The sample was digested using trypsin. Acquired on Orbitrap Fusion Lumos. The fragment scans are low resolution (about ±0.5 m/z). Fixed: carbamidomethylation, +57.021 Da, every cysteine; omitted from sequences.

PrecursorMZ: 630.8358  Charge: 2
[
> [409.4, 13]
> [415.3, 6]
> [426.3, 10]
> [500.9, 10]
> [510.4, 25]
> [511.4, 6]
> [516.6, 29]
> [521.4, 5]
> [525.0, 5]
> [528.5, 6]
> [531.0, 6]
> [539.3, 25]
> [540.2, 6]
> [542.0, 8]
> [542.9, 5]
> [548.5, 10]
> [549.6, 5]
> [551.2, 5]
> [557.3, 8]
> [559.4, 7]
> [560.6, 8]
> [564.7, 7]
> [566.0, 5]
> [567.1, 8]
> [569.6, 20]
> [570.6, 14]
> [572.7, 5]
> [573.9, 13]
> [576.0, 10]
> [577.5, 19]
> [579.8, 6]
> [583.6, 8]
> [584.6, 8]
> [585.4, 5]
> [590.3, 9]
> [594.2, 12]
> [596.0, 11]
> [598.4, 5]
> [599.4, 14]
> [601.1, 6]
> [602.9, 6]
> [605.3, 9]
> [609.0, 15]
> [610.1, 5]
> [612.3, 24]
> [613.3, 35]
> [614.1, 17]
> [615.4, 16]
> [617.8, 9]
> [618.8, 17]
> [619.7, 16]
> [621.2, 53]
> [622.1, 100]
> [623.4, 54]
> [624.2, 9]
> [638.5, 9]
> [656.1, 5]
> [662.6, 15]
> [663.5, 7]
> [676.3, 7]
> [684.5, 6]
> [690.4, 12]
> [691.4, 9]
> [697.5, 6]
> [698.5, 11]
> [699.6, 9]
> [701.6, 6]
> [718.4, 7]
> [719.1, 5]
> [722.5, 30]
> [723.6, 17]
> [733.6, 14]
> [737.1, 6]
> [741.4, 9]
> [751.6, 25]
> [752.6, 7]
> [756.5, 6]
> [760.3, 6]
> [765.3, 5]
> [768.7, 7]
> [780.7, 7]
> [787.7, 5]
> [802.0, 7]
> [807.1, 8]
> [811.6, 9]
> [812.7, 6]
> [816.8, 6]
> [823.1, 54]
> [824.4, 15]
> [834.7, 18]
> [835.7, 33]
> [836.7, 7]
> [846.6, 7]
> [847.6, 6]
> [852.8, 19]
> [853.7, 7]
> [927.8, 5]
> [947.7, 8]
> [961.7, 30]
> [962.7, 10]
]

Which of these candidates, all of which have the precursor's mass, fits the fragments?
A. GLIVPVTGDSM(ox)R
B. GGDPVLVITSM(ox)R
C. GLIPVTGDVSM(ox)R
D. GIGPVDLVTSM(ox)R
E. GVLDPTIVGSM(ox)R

B (GGDPVLVITSM(ox)R). Ion matches (b and y): 4 for A, 12 for B, 4 for C, 7 for D and 3 for E.

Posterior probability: 99%
Fragment ions: 622.1 -> prec-H2O++, 623.4 -> y5, 835.7 -> y7, 722.5 -> y6, 516.6 -> y9++, 510.4 -> y4, 751.6 -> b8, 723.6 -> y6 iso1, 733.6 -> b8-H2O, 573.9 -> y10++, 409.4 -> y3, 426.3 -> b5, 638.5 -> b7, 836.7 -> y7 iso1, 752.6 -> b8 iso1, 521.4 -> b6-H2O